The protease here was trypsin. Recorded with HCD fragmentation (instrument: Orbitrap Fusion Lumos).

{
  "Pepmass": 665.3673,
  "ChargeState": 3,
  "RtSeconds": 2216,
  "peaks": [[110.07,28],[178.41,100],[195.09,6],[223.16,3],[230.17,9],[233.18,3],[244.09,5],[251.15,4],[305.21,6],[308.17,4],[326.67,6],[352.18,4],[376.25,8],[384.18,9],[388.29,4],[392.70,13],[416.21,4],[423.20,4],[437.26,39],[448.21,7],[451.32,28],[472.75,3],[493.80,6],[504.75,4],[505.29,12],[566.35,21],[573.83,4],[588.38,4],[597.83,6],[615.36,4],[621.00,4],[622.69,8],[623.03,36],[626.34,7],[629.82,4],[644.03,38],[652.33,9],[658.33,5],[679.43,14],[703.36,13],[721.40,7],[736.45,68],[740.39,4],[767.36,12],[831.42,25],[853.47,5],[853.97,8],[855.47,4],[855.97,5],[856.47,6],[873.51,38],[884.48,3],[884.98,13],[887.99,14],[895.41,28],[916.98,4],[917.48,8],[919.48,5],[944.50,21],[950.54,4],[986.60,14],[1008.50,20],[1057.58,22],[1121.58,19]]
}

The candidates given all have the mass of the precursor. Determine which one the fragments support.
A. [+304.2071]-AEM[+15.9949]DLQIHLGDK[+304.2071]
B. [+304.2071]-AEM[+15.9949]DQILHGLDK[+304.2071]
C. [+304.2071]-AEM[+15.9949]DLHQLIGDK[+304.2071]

B fits best. The b and y ion matches total 14 for A, 17 for B and 8 for C.

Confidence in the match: 99%
Peak identities:
736.45,y4
437.26,y5^2
873.51,y5
644.03,p-CH4SO^3
895.41,b5
110.07,immonium H
451.32,y1
831.42,b5-CH4SO
1057.58,b7-CH4SO
944.50,b6-CH4SO
566.35,y2
1008.50,b6
1121.58,b7
986.60,y6
679.43,y3
703.36,b4-CH4SO
505.29,b2
767.36,b4
652.33,b3
376.25,b1
195.09,int. HG
305.21,cleaved tag
493.80,y6^2
244.09,int. DQ
658.33,b9^2
251.15,int. LH
308.17,int. LHG
629.82,b8^2
423.20,int. HGLD
223.16,int. LH-CO